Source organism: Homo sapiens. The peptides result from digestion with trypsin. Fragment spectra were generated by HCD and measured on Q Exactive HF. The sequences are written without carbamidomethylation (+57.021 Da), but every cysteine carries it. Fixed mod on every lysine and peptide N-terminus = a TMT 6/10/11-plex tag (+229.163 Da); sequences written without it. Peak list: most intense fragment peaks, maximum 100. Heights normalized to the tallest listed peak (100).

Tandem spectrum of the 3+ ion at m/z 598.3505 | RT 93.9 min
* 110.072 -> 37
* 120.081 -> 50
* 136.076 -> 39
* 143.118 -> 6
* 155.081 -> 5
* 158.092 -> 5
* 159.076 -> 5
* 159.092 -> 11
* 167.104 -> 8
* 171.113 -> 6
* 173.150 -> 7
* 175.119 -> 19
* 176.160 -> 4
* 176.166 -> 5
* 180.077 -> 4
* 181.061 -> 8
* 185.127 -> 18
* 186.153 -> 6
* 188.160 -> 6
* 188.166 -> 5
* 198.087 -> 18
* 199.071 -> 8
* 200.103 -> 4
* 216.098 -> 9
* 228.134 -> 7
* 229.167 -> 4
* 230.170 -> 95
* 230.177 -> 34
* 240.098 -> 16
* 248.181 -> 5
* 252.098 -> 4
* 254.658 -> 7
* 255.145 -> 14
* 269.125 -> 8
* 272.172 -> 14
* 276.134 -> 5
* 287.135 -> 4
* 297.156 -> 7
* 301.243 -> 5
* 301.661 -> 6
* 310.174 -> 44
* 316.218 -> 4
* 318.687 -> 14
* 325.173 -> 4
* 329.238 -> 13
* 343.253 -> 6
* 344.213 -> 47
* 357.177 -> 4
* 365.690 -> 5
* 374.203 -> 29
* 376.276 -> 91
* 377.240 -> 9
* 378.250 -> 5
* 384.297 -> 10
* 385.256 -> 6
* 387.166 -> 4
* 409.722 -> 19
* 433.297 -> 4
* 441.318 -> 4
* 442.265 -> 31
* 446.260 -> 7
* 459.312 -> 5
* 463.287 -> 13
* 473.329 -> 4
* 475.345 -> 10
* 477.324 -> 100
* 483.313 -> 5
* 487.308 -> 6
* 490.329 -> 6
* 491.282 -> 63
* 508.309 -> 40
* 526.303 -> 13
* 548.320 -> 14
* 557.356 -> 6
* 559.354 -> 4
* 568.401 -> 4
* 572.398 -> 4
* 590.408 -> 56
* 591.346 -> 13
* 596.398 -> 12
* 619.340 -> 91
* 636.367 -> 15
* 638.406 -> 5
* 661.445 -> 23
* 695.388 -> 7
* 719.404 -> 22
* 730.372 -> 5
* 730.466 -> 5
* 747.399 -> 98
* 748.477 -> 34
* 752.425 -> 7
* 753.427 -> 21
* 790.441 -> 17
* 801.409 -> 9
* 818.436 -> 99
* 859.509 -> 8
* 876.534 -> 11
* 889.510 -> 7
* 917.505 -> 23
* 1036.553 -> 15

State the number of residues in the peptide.
Its length is 12 residues.

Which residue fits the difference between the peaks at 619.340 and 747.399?
The observed gap, 128.059, agrees with the residue mass of glutamine (Q), 128.059.

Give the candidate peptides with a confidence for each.
NFQQAVQSALTK (prob. 99%)

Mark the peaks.
y1: 376.276
y2: 477.324
y3: 590.408
y4: 661.445
y5: 748.477
y6: 876.534
b1: 344.213
b2: 491.282
b3: 619.340
b4: 747.399
b5: 818.436
b6: 917.505
y2-H2O: 459.312
y3-H2O: 572.398
y5-H2O: 730.466
y6-NH3: 859.509
b4-NH3: 730.372
b5-NH3: 801.409
a1: 316.218
a2: 463.287
a3: 591.346
a4: 719.404
a5: 790.441
a6: 889.510
int(AV-CO): 143.118
int(SA): 159.076
int(AV): 171.113
int(AL): 185.127
int(QS-H2O): 198.087
int(QA): 200.103
int(QS): 216.098
int(VQ): 228.134
int(QSA-H2O): 269.125
int(FQ): 276.134
int(QSA): 287.135
Imm-F: 120.081
cleaved tag: 230.170